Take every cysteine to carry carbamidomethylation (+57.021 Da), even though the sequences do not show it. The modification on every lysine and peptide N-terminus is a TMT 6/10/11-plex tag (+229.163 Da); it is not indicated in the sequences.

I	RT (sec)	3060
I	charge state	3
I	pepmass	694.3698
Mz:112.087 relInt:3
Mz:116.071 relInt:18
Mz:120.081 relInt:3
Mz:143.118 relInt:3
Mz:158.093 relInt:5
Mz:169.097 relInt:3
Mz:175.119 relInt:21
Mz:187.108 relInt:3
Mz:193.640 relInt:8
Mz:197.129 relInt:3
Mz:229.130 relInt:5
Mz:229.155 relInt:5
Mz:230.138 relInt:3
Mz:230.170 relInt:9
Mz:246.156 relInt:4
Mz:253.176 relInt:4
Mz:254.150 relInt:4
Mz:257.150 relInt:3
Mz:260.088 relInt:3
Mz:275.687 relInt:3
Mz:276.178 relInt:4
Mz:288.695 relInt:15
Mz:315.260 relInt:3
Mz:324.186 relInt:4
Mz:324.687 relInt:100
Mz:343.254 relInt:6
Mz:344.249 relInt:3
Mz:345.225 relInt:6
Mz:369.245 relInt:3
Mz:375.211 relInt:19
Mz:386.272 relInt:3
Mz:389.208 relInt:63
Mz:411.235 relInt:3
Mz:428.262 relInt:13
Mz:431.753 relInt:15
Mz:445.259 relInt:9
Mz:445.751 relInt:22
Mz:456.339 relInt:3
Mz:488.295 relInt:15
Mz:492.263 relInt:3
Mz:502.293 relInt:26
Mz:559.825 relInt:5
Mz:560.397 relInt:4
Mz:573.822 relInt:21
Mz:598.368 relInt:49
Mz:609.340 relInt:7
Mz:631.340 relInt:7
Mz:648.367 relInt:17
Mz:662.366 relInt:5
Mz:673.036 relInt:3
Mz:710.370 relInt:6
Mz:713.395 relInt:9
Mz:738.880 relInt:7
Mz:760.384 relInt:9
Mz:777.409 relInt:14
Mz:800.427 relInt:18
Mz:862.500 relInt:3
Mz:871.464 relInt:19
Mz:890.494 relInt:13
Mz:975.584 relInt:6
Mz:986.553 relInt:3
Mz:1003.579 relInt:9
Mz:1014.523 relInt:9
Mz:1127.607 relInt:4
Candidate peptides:
- RFDEILE[+14.0157]ASDGIM[+15.9949]VAR [85%]
- something else [15%]
Elemental formula: C87[13C]4H150N23[15N]O29S
Explained intensity: 78%
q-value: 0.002
Protein: Pyruvate kinase PKM (Pkm, P52480)
Order not fixed by the main ion series: F2-D3, S9-D10
Fragment ions:
112.087: imm(R-NH3)
120.081: imm(F)
158.093: y1-NH3
175.119: y1
193.640: b1^2
229.130: y2-NH3
229.155: int LE[+14.0157]-CO
230.170: intact tag
246.156: y2
257.150: int LE[+14.0157]
260.088: int SDG
324.687: b3^2
345.225: y3
386.272: b1
389.208: b4^2
428.262: y4-CH4SO
445.751: b5^2
492.263: y4
502.293: b6^2
573.822: b7^2
598.368: y6-CH4SO
609.340: b8^2
631.340: b3-NH3
648.367: b3
662.366: y6
673.036: precursor-CH4SO^3
710.370: b10^2
713.395: y7-CH4SO
738.880: b11^2
760.384: b4-NH3
777.409: b4
800.427: y8-CH4SO
862.500: a5
871.464: y9-CH4SO
890.494: b5
975.584: a6
986.553: b6-NH3
1003.579: b6
1014.523: y10-CH4SO
1127.607: y11-CH4SO

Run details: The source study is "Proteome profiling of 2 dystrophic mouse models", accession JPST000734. Source organism: Mus musculus. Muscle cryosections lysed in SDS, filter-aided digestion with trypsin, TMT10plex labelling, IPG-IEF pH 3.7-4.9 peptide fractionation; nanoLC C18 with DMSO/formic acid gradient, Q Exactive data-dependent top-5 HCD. Sample details: strain: C57BL/6 background; material: tibialis anterior muscle; health: mixed: healthy and Duchenne muscular dystrophy models; time: 16 weeks of age; multiplexed genotypes: wild type, mdx, mdx52 (3 mice each); fraction: IEF fraction 45. enzyme=trypsin. Which instrument and fragmentation? Q Exactive and HCD.